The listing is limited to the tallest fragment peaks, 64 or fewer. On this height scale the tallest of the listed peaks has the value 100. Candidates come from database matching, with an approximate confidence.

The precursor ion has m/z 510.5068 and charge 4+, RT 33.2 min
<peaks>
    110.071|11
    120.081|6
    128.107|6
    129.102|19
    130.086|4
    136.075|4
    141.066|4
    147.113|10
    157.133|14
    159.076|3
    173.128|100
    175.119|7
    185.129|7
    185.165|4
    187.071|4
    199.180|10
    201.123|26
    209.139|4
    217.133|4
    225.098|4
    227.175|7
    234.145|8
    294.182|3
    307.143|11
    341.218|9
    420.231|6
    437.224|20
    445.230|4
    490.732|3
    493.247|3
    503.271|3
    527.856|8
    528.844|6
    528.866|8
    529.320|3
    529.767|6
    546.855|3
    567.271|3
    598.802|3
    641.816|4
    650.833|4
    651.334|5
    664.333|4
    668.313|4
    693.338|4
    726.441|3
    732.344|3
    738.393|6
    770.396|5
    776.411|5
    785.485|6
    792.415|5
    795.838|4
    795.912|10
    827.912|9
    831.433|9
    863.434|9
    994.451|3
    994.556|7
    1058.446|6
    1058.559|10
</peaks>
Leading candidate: TVIADGSLSHPKEHM[Oxidation]LC[Carbamidomethyl]K
P(correct): 90%
Elemental formula: C86H143N25O28S2
Monoisotopic mass: 2037.9976 Da
Mass error: +0.3 ppm
Explained intensity: 41%
Bond coverage: 7 of 17
Labelled peaks: 147.113 (y1), 307.143 (y2), 420.231 (y3), 567.271 (y4), 529.767 (y8^2+), 641.816 (y10^2+), 201.123 (b2), 129.102 (y1-18), 130.086 (y1-17), 503.271 (y4-64), 173.128 (a2), 110.071 (imm. H)

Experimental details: The material is from Homo sapiens. Sample details: clinical group: histologically normal; time: adult; material: frontal cortex; extract: basic reversed-phase peptide fractionation; method: basic reversed-phase fractionation, LTQ Orbitrap Elite; fraction: 19. Fragmentation = HCD.